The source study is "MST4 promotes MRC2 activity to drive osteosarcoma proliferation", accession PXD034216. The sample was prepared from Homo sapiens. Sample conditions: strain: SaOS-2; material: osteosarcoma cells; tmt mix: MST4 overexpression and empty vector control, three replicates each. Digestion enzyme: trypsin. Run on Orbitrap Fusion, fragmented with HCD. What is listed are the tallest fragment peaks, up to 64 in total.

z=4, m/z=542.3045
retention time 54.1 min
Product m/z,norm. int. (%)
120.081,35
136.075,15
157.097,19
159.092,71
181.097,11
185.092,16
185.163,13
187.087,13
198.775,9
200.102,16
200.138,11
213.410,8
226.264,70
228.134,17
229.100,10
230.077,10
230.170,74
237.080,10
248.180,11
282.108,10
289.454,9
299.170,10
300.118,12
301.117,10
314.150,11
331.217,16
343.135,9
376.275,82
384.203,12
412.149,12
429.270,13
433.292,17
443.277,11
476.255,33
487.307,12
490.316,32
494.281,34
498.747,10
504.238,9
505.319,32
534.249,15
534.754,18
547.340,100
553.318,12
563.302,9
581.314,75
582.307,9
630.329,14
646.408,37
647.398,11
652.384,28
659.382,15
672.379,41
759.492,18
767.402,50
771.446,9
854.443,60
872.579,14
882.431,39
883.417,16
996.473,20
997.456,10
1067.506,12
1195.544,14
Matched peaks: 136.075 -> imm Y | 157.097 -> VG internal | 159.092 -> imm W | 200.102 -> AQ internal | 200.138 -> QV-28 internal | 228.134 -> QV internal | 230.077 -> DN internal | 230.170 -> tag ion | 299.170 -> AQV internal | 301.117 -> DNA internal | 331.217 -> b1 | 376.275 -> y1 | 490.316 -> y2 | 494.281 -> b2 | 547.340 -> y3 | 553.318 -> a3 | 563.302 -> b3-18 | 581.314 -> b3 | 646.408 -> y4 | 759.492 -> y5 | 767.402 -> b4 | 872.579 -> y6 | 882.431 -> b5 | 996.473 -> b6 | 1067.506 -> b7 | 1195.544 -> b8
Call: (tmt)-TYSWDNAQVILVGNK(tmt)
Estimated confidence: likely, 70%
Competing matches: (tmt)-TYSWDNAQVLLVGNK(tmt) [long shot, 30%]
These differ only by I and L, which have the same mass.
Neutral mass: 2165.189 Da